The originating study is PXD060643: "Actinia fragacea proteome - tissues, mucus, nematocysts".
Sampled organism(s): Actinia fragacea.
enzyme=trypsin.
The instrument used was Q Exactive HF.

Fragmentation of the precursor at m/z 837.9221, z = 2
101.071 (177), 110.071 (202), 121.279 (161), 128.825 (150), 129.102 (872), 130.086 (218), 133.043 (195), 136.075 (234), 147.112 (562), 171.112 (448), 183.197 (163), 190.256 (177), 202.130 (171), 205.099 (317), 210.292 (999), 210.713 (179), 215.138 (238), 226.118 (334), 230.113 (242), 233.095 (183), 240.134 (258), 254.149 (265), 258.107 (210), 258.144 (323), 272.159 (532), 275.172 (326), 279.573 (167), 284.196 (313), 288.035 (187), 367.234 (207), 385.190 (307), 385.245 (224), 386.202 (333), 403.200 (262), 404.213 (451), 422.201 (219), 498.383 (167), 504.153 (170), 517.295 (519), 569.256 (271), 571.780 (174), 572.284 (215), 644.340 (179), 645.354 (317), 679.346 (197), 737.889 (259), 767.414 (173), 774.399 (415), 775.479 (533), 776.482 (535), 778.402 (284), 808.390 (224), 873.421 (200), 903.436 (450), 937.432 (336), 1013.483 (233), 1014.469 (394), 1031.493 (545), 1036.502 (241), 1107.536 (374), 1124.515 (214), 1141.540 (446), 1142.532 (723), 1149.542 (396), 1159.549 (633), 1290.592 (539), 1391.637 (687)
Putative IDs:
#1 IGITMQQEEQIEQK, secure
Mods: none; Monoisotopic mass: 1673.8294 Da; Precursor error: +0.1 ppm; Share of listed intensity explained: 56%; Backbone bonds with an ion: 12 of 13; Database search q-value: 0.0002; Protein match: Nesprin-1-like (LOC116308019, A0A6P8J3K3)
What each peak is: y1-H2O at 129.102, y9-NH3 at 1142.532, y11 at 1391.637, y9 at 1159.549, y1 at 147.112, y8 at 1031.493, y10 at 1290.592, int(GIT) at 272.159, y4 at 517.295, y3 at 404.213, y7 at 903.436, b2 at 171.112, y6 at 774.399, y8-NH3 at 1014.469, y3-H2O at 386.202, y2 at 275.172, y2-NH3 at 258.144, int(TM-CO) at 205.099, y5 at 645.354, b3 at 284.196, int(GIT-H2O) at 254.149, int(GITM) at 403.200, int(QE-CO) at 230.113, int(IT) at 215.138, y8-H2O at 1013.483, b4 at 385.245, y1-NH3 at 130.086, int(QE) at 258.107, b4-H2O at 367.234, int(TM) at 233.095, b6 at 644.340, imm Q at 101.071